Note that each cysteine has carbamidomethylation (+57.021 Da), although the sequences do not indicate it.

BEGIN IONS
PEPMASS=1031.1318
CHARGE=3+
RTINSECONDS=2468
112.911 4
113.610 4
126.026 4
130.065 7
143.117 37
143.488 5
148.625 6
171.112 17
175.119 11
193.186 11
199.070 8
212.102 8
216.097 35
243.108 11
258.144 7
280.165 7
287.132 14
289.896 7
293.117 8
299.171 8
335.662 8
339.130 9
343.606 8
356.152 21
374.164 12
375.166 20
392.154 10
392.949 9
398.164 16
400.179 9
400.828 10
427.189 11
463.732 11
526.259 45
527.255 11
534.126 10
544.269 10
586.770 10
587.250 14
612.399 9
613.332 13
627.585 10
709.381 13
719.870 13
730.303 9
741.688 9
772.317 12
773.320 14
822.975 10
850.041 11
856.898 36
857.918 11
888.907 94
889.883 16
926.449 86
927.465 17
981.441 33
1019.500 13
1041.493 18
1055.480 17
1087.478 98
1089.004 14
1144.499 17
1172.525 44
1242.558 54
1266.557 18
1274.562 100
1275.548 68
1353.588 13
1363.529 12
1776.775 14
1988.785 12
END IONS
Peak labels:
1274.562 → y23++
1087.478 → y20++
888.907 → y16++
926.449 → y8
1242.558 → y23-CH4SO++
526.259 → b6-H2O
1172.525 → y10
143.117 → a2
856.898 → y16-CH4SO++
216.097 → internal SQ
981.441 → y18++
375.166 → internal PYN
1041.493 → y9
1055.480 → y20-CH4SO++
171.112 → b2
1144.499 → y21++
398.164 → internal PDGQ
287.132 → internal QGT
1776.775 → y16
1353.588 → y25++
613.332 → y5
374.164 → internal SQGT
175.119 → y1
463.732 → y8++
586.770 → y10++
544.269 → b6
212.102 → internal NP
258.144 → b3
Shortlist:
#1 AVSQGTPYNPDGQPM[Oxidation]GGFVMDGQQHMGIR	90%
Calculated mass: 3090.3746 Da
Precursor mass error: -0.3 ppm
Bond coverage: 13 of 28
Source protein: Homeobox protein Meis1 (MEIS1, O00470)
Organism: Homo sapiens
Observed mass: 3090.374 Da

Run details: Sample from Homo sapiens. enzyme=trypsin. Peptides were fragmented with HCD.